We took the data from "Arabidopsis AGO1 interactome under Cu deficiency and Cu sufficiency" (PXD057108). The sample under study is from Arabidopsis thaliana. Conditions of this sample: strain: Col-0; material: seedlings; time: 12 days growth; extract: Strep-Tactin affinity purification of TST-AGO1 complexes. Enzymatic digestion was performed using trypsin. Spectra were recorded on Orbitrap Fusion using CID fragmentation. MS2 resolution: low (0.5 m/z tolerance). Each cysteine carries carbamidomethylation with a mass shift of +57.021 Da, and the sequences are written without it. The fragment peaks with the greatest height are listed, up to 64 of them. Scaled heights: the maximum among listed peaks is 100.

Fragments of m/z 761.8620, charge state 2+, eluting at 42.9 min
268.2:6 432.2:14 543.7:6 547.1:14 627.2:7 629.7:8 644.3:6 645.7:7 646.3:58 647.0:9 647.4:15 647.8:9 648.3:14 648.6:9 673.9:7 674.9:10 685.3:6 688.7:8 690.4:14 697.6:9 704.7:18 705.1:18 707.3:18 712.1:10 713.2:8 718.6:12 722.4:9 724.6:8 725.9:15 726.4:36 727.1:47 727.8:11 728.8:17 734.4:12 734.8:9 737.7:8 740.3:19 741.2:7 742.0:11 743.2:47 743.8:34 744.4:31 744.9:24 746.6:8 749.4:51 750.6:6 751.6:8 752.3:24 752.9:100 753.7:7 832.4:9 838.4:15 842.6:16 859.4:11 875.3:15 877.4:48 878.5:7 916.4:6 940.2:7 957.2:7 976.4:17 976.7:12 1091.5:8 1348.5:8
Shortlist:
* [-17.0265]-QSGYQVQTDTSAVR, probability 0.90
Intensity explained: 34%
Bonds covered: 6 of 13
Fragment assignments: y4 at 432.2, y10-H2O++ at 543.7, b5 at 547.1, b6 at 646.3, y7 at 749.4, y7 M+1 at 750.6, precursor-H2O++ at 752.9, y8-H2O at 859.4, b8 at 875.3, y8 at 877.4, y8 M+1 at 878.5, y9 at 976.4, b10 at 1091.5, b13 at 1348.5